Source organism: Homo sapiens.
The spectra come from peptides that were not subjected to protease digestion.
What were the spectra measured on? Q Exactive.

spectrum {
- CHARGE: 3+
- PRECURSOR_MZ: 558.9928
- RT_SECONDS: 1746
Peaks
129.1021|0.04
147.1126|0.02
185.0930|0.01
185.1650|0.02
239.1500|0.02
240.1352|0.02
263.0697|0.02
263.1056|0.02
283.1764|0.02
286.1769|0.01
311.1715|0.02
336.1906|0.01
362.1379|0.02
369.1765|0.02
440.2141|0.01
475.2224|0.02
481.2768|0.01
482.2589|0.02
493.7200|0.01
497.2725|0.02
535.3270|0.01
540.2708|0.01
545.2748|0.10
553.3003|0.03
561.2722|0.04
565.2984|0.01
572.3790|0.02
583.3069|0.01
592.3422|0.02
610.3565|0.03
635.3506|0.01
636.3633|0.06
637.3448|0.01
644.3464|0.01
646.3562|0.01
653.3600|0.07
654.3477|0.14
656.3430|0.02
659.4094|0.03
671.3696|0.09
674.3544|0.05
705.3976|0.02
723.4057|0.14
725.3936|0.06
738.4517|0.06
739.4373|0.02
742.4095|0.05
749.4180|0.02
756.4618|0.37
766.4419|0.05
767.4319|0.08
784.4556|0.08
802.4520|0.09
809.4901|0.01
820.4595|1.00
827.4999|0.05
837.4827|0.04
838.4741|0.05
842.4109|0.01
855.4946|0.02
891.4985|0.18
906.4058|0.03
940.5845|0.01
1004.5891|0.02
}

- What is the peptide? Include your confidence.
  {"QKEITALAPSTM(ox)KIK": 0.99}

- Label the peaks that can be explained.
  {"y1": 147.1126, "y4": 535.3270, "y6": 723.4057, "y7": 820.4595, "y8": 891.4985, "y9": 1004.5891, "b6": 671.3696, "b6(2+)": 336.1906, "b7": 784.4556, "b8": 855.4946, "y1-18": 129.1021, "y5-64": 572.3790, "y6-64": 659.4094, "y6-18": 705.3976, "y7-18": 802.4520, "y9-64": 940.5845, "b2-18": 239.1500, "b2-17": 240.1352, "b3-17": 369.1765, "b3-17(2+)": 185.0930, "b4-18": 481.2768, "b4-17": 482.2589, "b5-17": 583.3069, "b6-18": 653.3600, "b6-17": 654.3477, "b7-18": 766.4419, "b7-17": 767.4319, "b8-18": 837.4827, "b8-17": 838.4741, "a7": 756.4618, "a8": 827.4999, "int(ITA)": 286.1769, "int(PSTM(ox)K)": 561.2722, "int(PSTM(ox)KI)": 674.3544}

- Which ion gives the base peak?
  The peak at m/z 820.4595 is y7: the last 7 residues (PSTMKIK), charge 1+.